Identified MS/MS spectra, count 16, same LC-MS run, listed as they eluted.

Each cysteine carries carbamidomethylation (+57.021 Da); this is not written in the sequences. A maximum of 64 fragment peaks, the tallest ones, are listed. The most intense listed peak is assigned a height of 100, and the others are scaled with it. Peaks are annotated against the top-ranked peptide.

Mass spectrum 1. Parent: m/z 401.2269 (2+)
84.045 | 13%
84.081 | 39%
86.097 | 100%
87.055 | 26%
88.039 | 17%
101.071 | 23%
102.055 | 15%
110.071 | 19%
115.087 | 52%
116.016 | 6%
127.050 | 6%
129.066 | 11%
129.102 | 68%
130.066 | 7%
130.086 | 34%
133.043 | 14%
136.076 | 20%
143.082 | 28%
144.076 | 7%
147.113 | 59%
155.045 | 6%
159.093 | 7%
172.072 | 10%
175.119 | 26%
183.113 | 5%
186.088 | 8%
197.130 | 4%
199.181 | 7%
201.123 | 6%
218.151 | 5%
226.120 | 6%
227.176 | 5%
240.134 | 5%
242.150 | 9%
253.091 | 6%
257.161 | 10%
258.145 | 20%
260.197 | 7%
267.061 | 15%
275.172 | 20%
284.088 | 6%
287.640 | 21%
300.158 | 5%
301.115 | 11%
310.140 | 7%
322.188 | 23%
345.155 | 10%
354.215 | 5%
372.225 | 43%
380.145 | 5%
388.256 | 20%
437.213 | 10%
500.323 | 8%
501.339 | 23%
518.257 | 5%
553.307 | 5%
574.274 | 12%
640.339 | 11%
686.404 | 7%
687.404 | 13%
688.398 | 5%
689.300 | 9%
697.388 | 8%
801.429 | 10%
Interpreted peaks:
147.113 → y1+
275.172 → y2+
388.256 → y3+
501.339 → y4+
687.404 → y6+
172.072 → b2+
301.115 → b3+
129.102 → y1-H2O+
130.086 → y1-NH3+
257.161 → y2-H2O+
258.145 → y2-NH3+
155.045 → b2-NH3+
284.088 → b3-NH3+
87.055 → a1+
144.076 → a2+
300.158 → internal-GEI
84.045 → immonium E-H2O
84.081 → immonium K-NH3
86.097 → immonium L/I
101.071 → immonium Q
102.055 → immonium E
Potential peptides:
* NGEILQK [confident, 99%]

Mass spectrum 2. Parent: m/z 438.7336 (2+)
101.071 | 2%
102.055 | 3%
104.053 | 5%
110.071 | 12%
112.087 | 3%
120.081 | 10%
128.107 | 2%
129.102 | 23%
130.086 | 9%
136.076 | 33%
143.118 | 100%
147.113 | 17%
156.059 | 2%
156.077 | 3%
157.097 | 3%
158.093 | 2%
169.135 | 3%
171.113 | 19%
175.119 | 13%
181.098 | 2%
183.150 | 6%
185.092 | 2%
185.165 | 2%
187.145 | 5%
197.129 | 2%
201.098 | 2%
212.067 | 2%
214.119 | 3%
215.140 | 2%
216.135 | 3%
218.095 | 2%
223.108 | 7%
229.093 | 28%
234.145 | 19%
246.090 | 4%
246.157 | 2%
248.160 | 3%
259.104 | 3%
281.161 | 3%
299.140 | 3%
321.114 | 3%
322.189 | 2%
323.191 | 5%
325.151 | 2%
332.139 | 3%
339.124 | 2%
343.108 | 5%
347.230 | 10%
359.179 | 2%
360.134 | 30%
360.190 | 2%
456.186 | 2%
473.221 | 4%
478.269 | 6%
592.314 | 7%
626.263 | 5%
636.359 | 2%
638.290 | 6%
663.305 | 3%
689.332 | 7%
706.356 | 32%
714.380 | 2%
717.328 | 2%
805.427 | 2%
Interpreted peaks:
147.113 → y1+
234.145 → y2+
347.230 → y3+
478.269 → y4+
592.314 → y5+
706.356 → y6+
805.427 → y7+
171.113 → b2+
129.102 → y1-H2O+
130.086 → y1-NH3+
216.135 → y2-H2O+
689.332 → y6-NH3+
143.118 → a2+
201.098 → internal-NN-CO
214.119 → internal-VN
218.095 → internal-NM-CO
229.093 → internal-NN
246.090 → internal-NM
360.134 → internal-NNM
473.221 → internal-NNMI
104.053 → immonium M
Potential peptides:
* AVNNMISK [confident, 99%]

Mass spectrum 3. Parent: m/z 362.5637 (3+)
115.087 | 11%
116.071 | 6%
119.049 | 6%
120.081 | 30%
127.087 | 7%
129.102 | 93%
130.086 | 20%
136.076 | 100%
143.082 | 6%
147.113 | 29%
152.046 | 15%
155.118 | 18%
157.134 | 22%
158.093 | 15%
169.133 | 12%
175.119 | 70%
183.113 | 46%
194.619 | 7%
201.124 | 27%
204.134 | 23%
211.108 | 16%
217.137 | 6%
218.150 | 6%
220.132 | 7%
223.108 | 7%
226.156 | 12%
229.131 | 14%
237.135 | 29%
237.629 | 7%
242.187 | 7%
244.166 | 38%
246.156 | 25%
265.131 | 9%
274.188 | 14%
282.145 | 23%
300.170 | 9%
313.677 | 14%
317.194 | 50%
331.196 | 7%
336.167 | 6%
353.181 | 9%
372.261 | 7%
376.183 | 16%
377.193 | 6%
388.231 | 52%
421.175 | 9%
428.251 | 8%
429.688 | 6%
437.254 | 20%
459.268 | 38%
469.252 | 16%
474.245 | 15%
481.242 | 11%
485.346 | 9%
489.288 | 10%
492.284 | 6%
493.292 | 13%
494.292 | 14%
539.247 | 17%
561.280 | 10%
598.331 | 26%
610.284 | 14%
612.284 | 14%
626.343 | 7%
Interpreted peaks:
147.113 → y1+
244.166 → y2+
372.261 → y3+
485.346 → y4+
242.187 → b2+
129.102 → y1-H2O+
130.086 → y1-NH3+
226.156 → y2-H2O+
Potential peptides:
* LKEMVLKPK [fairly confident, 90%]

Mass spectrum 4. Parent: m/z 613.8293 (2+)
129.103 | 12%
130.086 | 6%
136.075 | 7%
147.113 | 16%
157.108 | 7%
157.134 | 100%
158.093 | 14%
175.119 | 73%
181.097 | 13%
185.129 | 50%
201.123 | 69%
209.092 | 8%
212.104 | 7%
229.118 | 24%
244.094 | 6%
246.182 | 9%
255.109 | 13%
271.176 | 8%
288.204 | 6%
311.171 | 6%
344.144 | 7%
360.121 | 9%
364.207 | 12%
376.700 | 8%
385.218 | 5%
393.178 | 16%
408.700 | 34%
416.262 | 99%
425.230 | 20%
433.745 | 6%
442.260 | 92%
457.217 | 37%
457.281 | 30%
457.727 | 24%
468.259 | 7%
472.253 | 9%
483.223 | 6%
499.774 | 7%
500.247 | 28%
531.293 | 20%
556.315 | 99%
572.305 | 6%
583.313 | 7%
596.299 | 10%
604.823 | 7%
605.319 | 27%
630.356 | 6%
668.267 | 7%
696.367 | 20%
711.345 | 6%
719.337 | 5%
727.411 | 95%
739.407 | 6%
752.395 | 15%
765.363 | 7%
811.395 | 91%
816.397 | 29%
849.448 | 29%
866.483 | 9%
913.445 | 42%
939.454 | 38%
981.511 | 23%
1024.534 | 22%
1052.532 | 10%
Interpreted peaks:
175.119 → y1+
288.204 → y2+
416.262 → y3+
531.293 → y4+
630.356 → y5+
727.411 → y6+
364.207 → y6++
442.260 → y7++
499.774 → y8++
556.315 → y9++
229.118 → b2+
344.144 → b3+
500.247 → b4+
696.367 → b6+
811.395 → b7+
939.454 → b8+
1052.532 → b9+
157.108 → y1-H2O+
158.093 → y1-NH3+
271.176 → y2-NH3+
866.483 → y7-NH3+
433.745 → y7-NH3++
981.511 → y8-NH3+
483.223 → b4-NH3+
201.123 → a2+
472.253 → a4+
604.823 → precursor-H2O++
605.319 → precursor-NH3++
244.094 → internal-DQ
385.218 → internal-LDR
468.259 → internal-DRPV
Potential peptides:
* DLDRPVDQIR [confident, 99%]
Likely also present: AIEPPM(+15.99)DPNVK (2+, m/z 613.81): y1+ 147.113, b2+ 185.129, y2+ 246.182, y5+ 572.305, y6+ 719.337, y7+ 816.397, y8+ 913.445

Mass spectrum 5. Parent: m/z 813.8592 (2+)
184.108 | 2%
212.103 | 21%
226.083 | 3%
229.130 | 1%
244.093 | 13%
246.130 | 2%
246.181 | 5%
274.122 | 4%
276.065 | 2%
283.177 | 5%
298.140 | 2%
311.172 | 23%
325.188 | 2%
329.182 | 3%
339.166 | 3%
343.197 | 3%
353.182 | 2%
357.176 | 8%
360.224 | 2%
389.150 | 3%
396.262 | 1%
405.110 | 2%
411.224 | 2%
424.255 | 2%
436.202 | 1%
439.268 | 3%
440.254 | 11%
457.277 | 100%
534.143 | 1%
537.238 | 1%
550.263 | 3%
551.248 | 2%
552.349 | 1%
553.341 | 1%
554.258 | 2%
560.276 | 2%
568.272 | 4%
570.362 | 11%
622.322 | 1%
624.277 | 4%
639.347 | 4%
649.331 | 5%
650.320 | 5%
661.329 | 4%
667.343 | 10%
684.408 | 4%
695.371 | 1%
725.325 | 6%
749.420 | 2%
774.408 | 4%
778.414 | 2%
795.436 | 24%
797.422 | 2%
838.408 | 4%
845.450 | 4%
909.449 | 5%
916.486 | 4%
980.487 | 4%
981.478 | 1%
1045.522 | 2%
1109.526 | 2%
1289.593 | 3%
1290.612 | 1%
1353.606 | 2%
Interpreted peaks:
436.202 → y4+
624.277 → y6+
725.325 → y7+
838.408 → y8+
909.449 → y9+
980.487 → y10+
1109.526 → y11+
1353.606 → y13+
274.122 → b2+
389.150 → b3+
560.276 → y6-CH4SO+
661.329 → y7-CH4SO+
774.408 → y8-CH4SO+
845.450 → y9-CH4SO+
916.486 → y10-CH4SO+
1045.522 → y11-CH4SO+
1289.593 → y13-CH4SO+
246.130 → a2+
Potential peptides:
* LCDEEAALTSTGM(+15.99)GR [fairly confident, 90%]

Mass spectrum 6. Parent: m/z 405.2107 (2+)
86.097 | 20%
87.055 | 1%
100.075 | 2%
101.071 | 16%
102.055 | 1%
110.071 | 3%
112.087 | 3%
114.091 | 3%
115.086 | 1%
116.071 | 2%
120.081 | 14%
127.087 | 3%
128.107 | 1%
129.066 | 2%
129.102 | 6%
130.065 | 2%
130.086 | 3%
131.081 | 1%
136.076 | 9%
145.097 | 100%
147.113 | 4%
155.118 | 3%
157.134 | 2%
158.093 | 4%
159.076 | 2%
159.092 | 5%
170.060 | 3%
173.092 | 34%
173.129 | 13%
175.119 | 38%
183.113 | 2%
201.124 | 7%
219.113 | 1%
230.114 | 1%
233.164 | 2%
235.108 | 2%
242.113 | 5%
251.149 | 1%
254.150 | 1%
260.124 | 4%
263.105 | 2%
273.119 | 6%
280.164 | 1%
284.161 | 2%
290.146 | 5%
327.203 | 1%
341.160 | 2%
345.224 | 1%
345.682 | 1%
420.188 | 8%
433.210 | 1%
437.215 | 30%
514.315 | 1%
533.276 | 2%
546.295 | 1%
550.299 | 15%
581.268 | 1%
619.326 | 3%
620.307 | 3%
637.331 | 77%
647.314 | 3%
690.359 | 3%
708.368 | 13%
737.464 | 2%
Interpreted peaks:
175.119 → y1+
290.146 → y2+
437.215 → y3+
550.299 → y4+
637.331 → y5+
708.368 → y6+
173.092 → b2+
260.124 → b3+
158.093 → y1-NH3+
273.119 → y2-NH3+
420.188 → y3-NH3+
533.276 → y4-NH3+
619.326 → y5-H2O+
620.307 → y5-NH3+
690.359 → y6-H2O+
345.682 → y6-H2O++
242.113 → b3-H2O+
145.097 → a2+
131.081 → internal-AS-CO
159.076 → internal-AS
173.129 → internal-SL-CO
183.113 → internal-SL-H2O
201.124 → internal-SL
235.108 → internal-FD-CO
263.105 → internal-FD
86.097 → immonium L/I
112.087 → immonium R-NH3
120.081 → immonium F
Potential peptides:
* TASLFDR [confident, 99%]

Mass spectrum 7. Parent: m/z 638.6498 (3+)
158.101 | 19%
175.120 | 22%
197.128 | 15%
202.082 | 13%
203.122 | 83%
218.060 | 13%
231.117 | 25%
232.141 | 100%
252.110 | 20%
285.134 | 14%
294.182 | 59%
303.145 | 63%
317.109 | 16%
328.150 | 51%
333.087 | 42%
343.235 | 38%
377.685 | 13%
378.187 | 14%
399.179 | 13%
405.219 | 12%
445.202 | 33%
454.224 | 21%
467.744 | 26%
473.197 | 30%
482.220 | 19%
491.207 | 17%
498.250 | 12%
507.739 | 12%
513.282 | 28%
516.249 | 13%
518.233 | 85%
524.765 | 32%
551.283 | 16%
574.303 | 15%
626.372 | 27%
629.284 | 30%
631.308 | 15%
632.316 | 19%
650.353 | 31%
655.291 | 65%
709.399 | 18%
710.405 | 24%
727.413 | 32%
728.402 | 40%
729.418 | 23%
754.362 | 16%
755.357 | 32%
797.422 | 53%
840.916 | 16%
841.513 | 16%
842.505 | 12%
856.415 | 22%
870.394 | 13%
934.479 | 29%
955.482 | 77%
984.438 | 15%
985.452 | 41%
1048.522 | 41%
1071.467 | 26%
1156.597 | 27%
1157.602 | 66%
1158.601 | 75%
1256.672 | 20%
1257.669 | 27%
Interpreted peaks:
175.120 → y1+
955.482 → y8+
218.060 → b2+
333.087 → b3+
Potential peptides:
* CGDLNSALKPNCPAQLR [fairly confident, 90%]
Likely also present: RDGLALTLSNDVHGNDGR (3+, m/z 637.32): y2+ 232.141, b5+ 513.282, y5+ 518.233, y6+ 655.291, b7+ 727.413, y7+ 754.362, b11+ 1156.597

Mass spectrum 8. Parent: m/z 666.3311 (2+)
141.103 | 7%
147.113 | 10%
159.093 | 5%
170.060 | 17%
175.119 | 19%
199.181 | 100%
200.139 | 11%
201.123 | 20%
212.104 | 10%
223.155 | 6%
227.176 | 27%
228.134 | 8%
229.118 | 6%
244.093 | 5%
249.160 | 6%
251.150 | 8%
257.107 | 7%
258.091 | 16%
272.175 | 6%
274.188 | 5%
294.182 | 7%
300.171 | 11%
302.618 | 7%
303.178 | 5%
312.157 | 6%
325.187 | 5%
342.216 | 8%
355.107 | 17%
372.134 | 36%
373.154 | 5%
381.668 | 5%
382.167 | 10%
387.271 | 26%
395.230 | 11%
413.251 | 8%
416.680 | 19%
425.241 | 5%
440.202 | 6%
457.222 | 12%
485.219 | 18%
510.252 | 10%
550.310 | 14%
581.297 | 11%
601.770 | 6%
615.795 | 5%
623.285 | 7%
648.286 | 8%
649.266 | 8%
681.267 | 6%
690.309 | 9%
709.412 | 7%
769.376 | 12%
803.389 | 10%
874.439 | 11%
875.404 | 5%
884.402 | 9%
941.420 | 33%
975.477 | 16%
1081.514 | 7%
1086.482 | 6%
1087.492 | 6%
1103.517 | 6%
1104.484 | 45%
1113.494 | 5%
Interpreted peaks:
175.119 → y1+
303.178 → y2+
690.309 → y5+
803.389 → y6+
975.477 → y8+
229.118 → b2+
201.123 → a2+
Potential peptides:
* DLQTALEEEQR [fairly confident, 90%]
Likely also present: IIYGDSTADTFK (2+, m/z 665.83): y1+ 147.113, b2+ 227.176, y2+ 294.182, y3+ 395.230, y4+ 510.252, y5+ 581.297, y7+ 769.376, y8+ 884.402, y9+ 941.420, y10+ 1104.484

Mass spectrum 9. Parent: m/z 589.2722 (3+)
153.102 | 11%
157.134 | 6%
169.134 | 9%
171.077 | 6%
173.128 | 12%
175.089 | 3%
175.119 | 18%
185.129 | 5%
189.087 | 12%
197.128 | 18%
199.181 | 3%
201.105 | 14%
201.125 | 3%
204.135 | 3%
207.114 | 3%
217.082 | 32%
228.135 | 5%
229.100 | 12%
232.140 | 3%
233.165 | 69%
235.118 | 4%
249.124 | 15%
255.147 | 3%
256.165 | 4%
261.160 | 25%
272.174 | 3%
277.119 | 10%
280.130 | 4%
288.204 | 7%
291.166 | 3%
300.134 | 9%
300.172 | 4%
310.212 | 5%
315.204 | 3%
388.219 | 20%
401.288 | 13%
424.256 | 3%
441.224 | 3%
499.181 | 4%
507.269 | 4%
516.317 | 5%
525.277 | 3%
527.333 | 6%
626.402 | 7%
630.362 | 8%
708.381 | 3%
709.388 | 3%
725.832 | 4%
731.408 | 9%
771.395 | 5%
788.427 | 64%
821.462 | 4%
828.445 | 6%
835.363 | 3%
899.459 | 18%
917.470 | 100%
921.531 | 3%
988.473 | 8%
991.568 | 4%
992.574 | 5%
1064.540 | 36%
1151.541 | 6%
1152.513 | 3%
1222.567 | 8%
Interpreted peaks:
204.135 → y2+
291.166 → y3+
388.219 → y4+
525.277 → y5+
828.445 → y8+
988.473 → y9+
1151.541 → y10+
1222.567 → y11+
725.832 → y13++
217.082 → b2+
507.269 → y5-H2O+
189.087 → a2+
Potential peptides:
* TDVPMAYCGFVHPSGK [confident, 99%]

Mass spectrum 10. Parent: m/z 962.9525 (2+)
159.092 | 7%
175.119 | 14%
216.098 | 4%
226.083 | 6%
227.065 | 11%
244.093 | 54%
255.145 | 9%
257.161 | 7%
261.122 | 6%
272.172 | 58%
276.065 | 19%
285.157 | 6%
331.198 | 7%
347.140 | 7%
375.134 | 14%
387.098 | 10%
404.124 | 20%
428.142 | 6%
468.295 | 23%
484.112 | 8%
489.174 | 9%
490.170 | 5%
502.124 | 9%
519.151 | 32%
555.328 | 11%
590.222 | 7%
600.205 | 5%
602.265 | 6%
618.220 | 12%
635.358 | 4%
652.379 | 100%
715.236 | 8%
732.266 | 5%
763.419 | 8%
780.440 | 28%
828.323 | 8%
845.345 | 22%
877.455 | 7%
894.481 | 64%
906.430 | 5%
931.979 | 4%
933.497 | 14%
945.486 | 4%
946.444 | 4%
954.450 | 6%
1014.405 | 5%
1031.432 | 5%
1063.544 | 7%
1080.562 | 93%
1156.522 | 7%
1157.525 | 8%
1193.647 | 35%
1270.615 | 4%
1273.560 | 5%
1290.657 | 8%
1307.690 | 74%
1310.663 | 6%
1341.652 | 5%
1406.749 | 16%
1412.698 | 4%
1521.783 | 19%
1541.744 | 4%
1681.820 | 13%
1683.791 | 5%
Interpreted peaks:
175.119 → y1+
272.172 → y2+
468.295 → y4+
555.328 → y5+
652.379 → y6+
780.440 → y7+
894.481 → y8+
1080.562 → y9+
1193.647 → y10+
1307.690 → y11+
1406.749 → y12+
1521.783 → y13+
1681.820 → y14+
244.093 → b2+
404.124 → b3+
519.151 → b4+
618.220 → b5+
732.266 → b6+
845.345 → b7+
1031.432 → b8+
255.145 → y2-NH3+
635.358 → y6-NH3+
763.419 → y7-NH3+
877.455 → y8-NH3+
1063.544 → y9-NH3+
1290.657 → y11-NH3+
226.083 → b2-H2O+
227.065 → b2-NH3+
387.098 → b3-NH3+
502.124 → b4-NH3+
600.205 → b5-H2O+
715.236 → b6-NH3+
828.323 → b7-NH3+
1014.405 → b8-NH3+
216.098 → a2+
590.222 → a5+
954.450 → precursor-NH3++
276.065 → internal-CD
375.134 → internal-CDV
489.174 → internal-CDVN
159.092 → immonium W
Potential peptides:
* DQCDVNLWNQPSPVPR [confident, 99%]

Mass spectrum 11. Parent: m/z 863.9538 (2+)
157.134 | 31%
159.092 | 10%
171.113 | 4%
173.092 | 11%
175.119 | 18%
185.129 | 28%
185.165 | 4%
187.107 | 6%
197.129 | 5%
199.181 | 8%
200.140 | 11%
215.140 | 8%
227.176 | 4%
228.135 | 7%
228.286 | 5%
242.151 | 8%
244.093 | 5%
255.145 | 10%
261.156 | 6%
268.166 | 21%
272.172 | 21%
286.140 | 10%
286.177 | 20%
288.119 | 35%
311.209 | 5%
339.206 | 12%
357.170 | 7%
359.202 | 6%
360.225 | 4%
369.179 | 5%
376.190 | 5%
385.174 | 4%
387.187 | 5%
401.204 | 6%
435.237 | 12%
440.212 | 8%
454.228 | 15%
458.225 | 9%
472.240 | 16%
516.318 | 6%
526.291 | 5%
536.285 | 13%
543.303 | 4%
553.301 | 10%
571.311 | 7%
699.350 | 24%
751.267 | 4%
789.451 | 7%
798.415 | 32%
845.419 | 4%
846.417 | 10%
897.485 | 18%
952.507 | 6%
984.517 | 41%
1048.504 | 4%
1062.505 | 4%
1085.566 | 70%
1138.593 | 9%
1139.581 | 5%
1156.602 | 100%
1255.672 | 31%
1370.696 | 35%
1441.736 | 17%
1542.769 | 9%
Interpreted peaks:
175.119 → y1+
272.172 → y2+
435.237 → y3+
536.285 → y4+
699.350 → y5+
798.415 → y6+
897.485 → y7+
984.517 → y8+
1085.566 → y9+
1156.602 → y10+
1255.672 → y11+
1370.696 → y12+
1441.736 → y13+
185.129 → b2+
286.177 → b3+
472.240 → b5+
571.311 → b6+
255.145 → y2-NH3+
1138.593 → y10-H2O+
1139.581 → y10-NH3+
268.166 → b3-H2O+
339.206 → b4-H2O+
454.228 → b5-H2O+
553.301 → b6-H2O+
157.134 → a2+
171.113 → internal-VA
173.092 → internal-TA
187.107 → internal-SV
197.129 → internal-LT-H2O
215.140 → internal-LT
286.140 → internal-ADV
288.119 → internal-TAD
387.187 → internal-TADV
401.204 → internal-LTAD
Potential peptides:
* ALTADVATSVVYTYPR [confident, 99%]

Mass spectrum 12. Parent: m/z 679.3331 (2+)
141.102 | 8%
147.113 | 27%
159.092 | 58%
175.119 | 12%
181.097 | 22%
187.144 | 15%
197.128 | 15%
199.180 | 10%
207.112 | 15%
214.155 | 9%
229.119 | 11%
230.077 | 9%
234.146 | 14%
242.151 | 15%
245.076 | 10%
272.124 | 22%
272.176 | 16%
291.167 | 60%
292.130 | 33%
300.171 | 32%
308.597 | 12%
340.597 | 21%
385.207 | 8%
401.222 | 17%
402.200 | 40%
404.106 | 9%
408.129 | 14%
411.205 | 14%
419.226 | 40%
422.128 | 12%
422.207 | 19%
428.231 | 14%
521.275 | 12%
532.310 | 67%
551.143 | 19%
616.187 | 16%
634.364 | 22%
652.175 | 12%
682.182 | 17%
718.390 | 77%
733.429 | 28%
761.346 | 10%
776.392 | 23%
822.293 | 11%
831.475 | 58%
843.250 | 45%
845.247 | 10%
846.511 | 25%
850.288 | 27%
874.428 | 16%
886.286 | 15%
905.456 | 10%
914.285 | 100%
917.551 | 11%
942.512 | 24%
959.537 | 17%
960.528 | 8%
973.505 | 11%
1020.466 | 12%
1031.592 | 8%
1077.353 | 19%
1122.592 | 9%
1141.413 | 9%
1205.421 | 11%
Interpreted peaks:
147.113 → y1+
776.392 → y8+
1020.466 → y10+
419.226 → y4-NH3+
207.112 → b2-H2O+
197.128 → a2+
Potential peptides:
* (-17.03)-QILDEGGPEAFAK [fairly confident, 90%]

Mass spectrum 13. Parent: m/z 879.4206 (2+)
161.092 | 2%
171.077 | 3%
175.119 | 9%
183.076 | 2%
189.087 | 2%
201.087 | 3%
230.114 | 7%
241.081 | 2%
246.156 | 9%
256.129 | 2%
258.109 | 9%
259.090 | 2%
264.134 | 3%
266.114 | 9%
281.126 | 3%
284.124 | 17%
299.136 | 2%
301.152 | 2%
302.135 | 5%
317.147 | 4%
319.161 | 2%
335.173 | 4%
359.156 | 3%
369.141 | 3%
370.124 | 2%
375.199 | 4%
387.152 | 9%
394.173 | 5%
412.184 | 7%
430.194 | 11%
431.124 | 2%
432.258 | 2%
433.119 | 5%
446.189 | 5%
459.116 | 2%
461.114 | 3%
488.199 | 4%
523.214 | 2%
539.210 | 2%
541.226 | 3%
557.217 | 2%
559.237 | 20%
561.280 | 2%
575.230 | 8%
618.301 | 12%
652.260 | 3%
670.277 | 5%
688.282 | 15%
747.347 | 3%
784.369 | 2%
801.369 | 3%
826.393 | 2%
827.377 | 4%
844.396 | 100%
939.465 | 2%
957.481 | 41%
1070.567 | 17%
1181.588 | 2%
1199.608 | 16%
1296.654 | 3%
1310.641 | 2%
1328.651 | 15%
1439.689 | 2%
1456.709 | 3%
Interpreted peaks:
175.119 → y1+
246.156 → y2+
375.199 → y3+
561.280 → y4+
618.301 → y5+
747.347 → y6+
844.396 → y7+
957.481 → y8+
1070.567 → y9+
1199.608 → y10+
1328.651 → y11+
1456.709 → y12+
201.087 → b2+
302.135 → b3+
430.194 → b4+
559.237 → b5+
688.282 → b6+
801.369 → b7+
826.393 → y7-H2O+
827.377 → y7-NH3+
939.465 → y8-H2O+
1181.588 → y10-H2O+
1310.641 → y11-H2O+
1439.689 → y12-NH3+
183.076 → b2-H2O+
284.124 → b3-H2O+
412.184 → b4-H2O+
541.226 → b5-H2O+
161.092 → internal-ST-CO
171.077 → internal-ST-H2O
189.087 → internal-ST
230.114 → internal-TQ
258.109 → internal-QE
299.136 → internal-STQ-H2O
317.147 → internal-STQ
359.156 → internal-TQE
369.141 → internal-QEE-H2O
387.152 → internal-QEE
446.189 → internal-STQE
488.199 → internal-TQEE
Potential peptides:
* (+42.01)-ASTQEEILPEGWEAR [confident, 99%]

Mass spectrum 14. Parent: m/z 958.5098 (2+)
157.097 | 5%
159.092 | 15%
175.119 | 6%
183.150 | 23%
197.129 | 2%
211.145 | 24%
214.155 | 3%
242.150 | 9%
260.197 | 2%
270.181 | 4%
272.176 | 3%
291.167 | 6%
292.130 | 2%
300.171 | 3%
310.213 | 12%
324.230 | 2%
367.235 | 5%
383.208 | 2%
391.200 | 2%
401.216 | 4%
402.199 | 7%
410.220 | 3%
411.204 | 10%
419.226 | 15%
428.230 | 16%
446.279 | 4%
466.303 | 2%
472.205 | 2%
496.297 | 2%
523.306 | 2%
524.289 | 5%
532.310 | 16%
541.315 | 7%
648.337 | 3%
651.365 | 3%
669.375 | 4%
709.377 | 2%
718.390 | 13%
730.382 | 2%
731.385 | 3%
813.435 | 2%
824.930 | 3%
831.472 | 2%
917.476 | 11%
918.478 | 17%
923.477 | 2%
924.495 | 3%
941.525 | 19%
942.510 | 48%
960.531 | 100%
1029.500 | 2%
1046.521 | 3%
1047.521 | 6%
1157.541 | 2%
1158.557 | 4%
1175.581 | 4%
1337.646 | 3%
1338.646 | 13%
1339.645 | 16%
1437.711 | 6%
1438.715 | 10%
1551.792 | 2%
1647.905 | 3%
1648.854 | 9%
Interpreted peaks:
260.197 → y2+
446.279 → y3+
648.337 → y5+
917.476 → y8+
1046.521 → y9+
1337.646 → y11+
157.097 → b2+
270.181 → b3+
367.235 → b4+
1029.500 → y9-NH3+
1157.541 → y10-NH3+
159.092 → immonium W
Potential peptides:
* GVLPIVYQEPTASDWLK [fairly confident, 90%]

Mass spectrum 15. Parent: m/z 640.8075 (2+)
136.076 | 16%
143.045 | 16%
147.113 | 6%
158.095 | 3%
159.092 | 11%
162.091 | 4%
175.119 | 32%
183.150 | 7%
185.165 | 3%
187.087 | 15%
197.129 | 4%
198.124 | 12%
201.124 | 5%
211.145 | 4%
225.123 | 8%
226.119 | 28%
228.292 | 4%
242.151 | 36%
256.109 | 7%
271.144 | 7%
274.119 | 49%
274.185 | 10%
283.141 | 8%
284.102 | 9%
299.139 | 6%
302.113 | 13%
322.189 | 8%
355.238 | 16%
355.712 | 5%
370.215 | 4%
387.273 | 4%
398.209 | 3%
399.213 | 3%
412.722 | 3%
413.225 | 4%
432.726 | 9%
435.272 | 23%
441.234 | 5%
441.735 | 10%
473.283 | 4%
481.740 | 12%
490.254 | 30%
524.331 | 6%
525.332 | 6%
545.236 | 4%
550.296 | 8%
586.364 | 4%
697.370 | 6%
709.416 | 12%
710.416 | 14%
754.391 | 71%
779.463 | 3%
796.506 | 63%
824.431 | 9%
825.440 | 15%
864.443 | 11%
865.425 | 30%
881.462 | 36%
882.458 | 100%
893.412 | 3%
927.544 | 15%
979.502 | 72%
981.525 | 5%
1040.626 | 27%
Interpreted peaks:
175.119 → y1+
322.189 → y2+
435.272 → y3+
550.296 → y4+
697.370 → y5+
754.391 → y6+
979.502 → y8+
490.254 → y8++
302.113 → b2+
158.095 → y1-NH3+
864.443 → y7-H2O+
865.425 → y7-NH3+
432.726 → y7-H2O++
481.740 → y8-NH3++
284.102 → b2-H2O+
274.119 → a2+
198.124 → internal-PQ-CO
226.119 → internal-PQ
283.141 → internal-PQG
545.236 → internal-PQGFD
159.092 → immonium W
Potential peptides:
* DWPQGFDLFR [confident, 99%]

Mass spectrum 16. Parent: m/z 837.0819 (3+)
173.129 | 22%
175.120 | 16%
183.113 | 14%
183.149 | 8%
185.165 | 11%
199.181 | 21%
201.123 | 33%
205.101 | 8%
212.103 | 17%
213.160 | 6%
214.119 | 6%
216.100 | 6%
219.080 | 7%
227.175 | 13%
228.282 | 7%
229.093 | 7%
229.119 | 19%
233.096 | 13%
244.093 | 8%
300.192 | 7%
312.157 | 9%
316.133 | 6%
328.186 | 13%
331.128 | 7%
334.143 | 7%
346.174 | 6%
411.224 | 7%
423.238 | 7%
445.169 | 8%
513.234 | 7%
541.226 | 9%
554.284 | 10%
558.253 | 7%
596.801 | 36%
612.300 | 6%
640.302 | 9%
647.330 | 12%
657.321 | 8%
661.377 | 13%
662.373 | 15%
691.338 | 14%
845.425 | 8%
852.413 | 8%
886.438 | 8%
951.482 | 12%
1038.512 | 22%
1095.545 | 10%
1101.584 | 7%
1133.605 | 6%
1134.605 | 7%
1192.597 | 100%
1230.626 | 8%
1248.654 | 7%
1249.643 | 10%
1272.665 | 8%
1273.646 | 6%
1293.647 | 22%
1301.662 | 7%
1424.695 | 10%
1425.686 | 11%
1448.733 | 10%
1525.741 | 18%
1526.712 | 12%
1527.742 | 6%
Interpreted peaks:
175.120 → y1+
423.238 → y3+
554.284 → y4+
691.338 → y5+
346.174 → y5++
951.482 → y7+
1038.512 → y8+
1095.545 → y9+
1192.597 → y10+
596.801 → y10++
1293.647 → y11+
647.330 → y11++
1424.695 → y12+
1525.741 → y13+
201.123 → b2+
558.253 → b5+
657.321 → b6+
183.113 → b2-H2O+
312.157 → b3-H2O+
541.226 → b5-NH3+
640.302 → b6-NH3+
173.129 → a2+
205.101 → internal-TM-CO
214.119 → internal-NV
216.100 → internal-EN-CO
229.093 → internal-NN
229.119 → internal-VE
233.096 → internal-TM
244.093 → internal-EN
300.192 → internal-VVT
316.133 → internal-TMT-H2O
328.186 → internal-VEV
331.128 → internal-SEN
334.143 → internal-TMT
445.169 → internal-SENN
1425.686 → y12+ isotope
Potential peptides:
* LSENNVEVVTMTPGSLFHMFTR [confident, 99%]

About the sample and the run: The sample analysed here came from Bombyx mori. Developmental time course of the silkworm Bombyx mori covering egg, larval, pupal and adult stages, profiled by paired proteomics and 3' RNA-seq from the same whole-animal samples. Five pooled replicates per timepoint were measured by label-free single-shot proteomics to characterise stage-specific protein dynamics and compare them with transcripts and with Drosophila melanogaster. The sample: material: whole animal; time: egg, freshly laid (white); stage: egg. The digest was prepared with trypsin. The measurements used Orbitrap Exploris 480 as the mass spectrometer and HCD for fragmentation.